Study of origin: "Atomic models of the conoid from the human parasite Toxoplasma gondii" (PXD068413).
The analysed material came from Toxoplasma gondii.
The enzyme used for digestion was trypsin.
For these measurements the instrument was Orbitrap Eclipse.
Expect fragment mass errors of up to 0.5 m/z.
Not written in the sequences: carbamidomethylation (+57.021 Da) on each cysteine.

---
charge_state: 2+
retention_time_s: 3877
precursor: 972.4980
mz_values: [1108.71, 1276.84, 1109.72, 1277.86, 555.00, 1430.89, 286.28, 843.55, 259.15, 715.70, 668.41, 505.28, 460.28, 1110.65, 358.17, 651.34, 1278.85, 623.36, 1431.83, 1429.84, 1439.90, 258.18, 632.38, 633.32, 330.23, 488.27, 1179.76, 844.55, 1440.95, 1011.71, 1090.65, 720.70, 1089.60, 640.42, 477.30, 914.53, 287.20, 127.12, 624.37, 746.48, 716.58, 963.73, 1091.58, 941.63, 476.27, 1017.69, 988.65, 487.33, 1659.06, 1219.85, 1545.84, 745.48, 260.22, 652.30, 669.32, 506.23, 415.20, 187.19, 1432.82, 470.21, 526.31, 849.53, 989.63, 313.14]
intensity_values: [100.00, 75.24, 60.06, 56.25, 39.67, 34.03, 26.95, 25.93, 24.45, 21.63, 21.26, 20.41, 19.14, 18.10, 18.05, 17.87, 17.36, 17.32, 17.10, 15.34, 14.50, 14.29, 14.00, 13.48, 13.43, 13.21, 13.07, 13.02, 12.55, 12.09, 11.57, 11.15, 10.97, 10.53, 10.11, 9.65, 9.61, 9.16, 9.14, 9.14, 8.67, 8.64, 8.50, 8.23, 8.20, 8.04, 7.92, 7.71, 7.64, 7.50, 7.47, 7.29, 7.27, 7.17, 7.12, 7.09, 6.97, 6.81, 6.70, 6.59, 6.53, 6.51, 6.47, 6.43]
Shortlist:
- SGNVFYPAPPAPTGQAELK (confidence 0.99)
Chemical formula: C89H134N22O27 | Calculated monoisotopic mass: 1942.9789 Da | Mass error: +1.3 ppm | Intensity explained: 65% | Source protein: Uncharacterized protein (TGME49_274160, S8F5F5) | Location: 414-432 | Taxon: Toxoplasma gondii | Order taken from the database: S1-N3, T13-Q15, A16-K19
Identified fragments: 127.12 b2-H2O | 259.15 b3 | 330.23 a4 | 358.17 b4 | 460.28 y4 | 477.30 a5 | 487.33 b5-H2O | 488.27 b5-NH3 | 505.28 b5 | 506.23 b5 M+1 | 555.00 y11²⁺ | 640.42 a6 | 651.34 b6-NH3 | 652.30 b6-NH3 M+1 | 668.41 b6 | 669.32 b6 M+1 | 720.70 y14²⁺ | 746.48 y7 | 843.55 y8 | 844.55 y8 M+1 | 914.53 y9 | 963.73 precursor-H2O²⁺ | 1011.71 y10 | 1090.65 y11-H2O | 1091.58 y11-H2O M+1 | 1108.71 y11 | 1109.72 y11 M+1 | 1179.76 y12 | 1276.84 y13 | 1277.86 y13 M+1 | 1439.90 y14 | 1440.95 y14 M+1